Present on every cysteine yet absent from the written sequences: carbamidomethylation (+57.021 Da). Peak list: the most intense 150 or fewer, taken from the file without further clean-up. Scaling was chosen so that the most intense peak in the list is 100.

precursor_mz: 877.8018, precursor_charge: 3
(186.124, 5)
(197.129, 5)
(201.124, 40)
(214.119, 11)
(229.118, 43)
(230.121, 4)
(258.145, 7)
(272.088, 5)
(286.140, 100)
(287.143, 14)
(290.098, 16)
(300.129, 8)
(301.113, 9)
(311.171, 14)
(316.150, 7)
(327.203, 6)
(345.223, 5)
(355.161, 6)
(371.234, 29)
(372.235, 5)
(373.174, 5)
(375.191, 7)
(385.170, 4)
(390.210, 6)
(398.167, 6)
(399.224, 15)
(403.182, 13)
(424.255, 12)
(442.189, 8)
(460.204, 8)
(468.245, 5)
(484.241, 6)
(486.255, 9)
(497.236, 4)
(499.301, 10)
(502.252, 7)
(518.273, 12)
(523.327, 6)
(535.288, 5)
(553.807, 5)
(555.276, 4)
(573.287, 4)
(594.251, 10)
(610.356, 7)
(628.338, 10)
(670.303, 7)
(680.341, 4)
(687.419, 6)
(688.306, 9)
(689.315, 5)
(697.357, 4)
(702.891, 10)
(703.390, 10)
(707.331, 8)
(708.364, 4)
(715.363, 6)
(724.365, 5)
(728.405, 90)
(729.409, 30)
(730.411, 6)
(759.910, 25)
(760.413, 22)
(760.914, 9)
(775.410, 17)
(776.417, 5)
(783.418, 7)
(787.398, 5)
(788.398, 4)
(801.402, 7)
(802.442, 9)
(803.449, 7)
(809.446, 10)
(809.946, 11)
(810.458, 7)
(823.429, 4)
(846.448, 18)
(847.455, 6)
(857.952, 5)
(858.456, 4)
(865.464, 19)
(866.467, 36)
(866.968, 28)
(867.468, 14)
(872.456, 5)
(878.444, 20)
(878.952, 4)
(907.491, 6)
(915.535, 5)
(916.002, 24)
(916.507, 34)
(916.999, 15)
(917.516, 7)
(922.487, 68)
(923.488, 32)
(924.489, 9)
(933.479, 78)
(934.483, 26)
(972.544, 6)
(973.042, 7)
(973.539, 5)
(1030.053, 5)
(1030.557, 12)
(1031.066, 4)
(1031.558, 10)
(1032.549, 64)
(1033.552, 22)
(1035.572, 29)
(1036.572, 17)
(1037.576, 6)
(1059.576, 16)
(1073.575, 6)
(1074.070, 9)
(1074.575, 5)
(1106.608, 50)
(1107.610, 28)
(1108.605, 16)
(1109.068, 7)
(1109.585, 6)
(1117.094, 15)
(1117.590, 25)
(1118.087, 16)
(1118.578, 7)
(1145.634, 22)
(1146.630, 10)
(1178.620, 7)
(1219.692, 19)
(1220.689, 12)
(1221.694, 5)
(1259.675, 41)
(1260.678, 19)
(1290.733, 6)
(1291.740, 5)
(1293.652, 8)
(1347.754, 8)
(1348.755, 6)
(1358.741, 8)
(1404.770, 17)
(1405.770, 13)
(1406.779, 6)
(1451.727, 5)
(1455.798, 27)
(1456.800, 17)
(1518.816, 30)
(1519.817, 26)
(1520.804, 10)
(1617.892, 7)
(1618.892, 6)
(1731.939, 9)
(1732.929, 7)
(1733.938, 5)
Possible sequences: {"DLGISSDIVNVNGGAIAIGHPLGASGAR": "almost certain, 99%"}
Modifications: none
Chemical formula: C112H187N35O38
Monoisotopic mass: 2630.3776 Da
Error: +2.3 ppm
Intensity explained: 62%
Cleavages seen: 21 of 27
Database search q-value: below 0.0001
Order not fixed by the main ion series: D1-L2, P21-L22, G23-A24, S25-R28
Peak annotations: 390.210 [y4], 518.273 [y6], 728.405 [y8], 865.464 [y9], 922.487 [y10], 1035.572 [y11], 1106.608 [y12], 553.807 [y12++], 1219.692 [y13], 610.356 [y13++], 1290.733 [y14], 1347.754 [y15], 1404.770 [y16], 702.891 [y16++], 1518.816 [y17], 759.910 [y17++], 1617.892 [y18], 809.446 [y18++], 1731.939 [y19], 866.467 [y19++], 916.002 [y20++], 972.544 [y21++], 1030.053 [y22++], 1073.575 [y23++], 1117.094 [y24++], 229.118 [b2], 286.140 [b3], 399.224 [b4], 486.255 [b5], 573.287 [b6], 801.402 [b8], 857.952 [y19-NH3++], 907.491 [y20-NH3++], 468.245 [b5-H2O], 555.276 [b6-H2O], 670.303 [b7-H2O], 201.124 [a2], 258.145 [a3], 186.124 [internal VN-CO], 214.119 [internal VN], 272.088 [internal SSD-H2O], 290.098 [internal SSD], 300.129 [internal NGGA], 316.150 [internal SDI], 327.203 [internal IVN], 403.182 [internal ISSD], 230.121 [b2 isotope], 287.143 [b3 isotope], 703.390 [y16++ isotope], 729.409 [y8 isotope], 730.411 [y8 2nd isotope], 760.413 [y17++ isotope], 760.914 [y17++ 2nd isotope], 809.946 [y18++ isotope], 858.456 [y19-NH3++ isotope], 866.968 [y19++ isotope], 867.468 [y19++ 2nd isotope], 916.507 [y20++ isotope], 923.488 [y10 isotope], 924.489 [y10 2nd isotope], 973.042 [y21++ isotope], 973.539 [y21++ 2nd isotope], 1036.572 [y11 isotope], 1037.576 [y11 2nd isotope], 1074.070 [y23++ isotope], 1074.575 [y23++ 2nd isotope], 1107.610 [y12 isotope], 1108.605 [y12 2nd isotope], 1117.590 [y24++ isotope], 1118.087 [y24++ 2nd isotope], 1220.689 [y13 isotope], 1221.694 [y13 2nd isotope], 1291.740 [y14 isotope], 1348.755 [y15 isotope], 1405.770 [y16 isotope], 1406.779 [y16 2nd isotope], 1519.817 [y17 isotope], 1618.892 [y18 isotope], 1732.929 [y19 isotope], 1733.938 [y19 2nd isotope]
Probable co-eluting peptide: TTTGTDFDLDASAIGLR [z=2] - 345.223 [y3], 687.419 [y7], 802.442 [y8], 1030.557 [y10]

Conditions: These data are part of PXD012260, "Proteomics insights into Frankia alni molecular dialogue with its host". The sample analysed here came from Frankia alni ACN14a. The digestion used trypsin. Mass spectrometer: Q Exactive.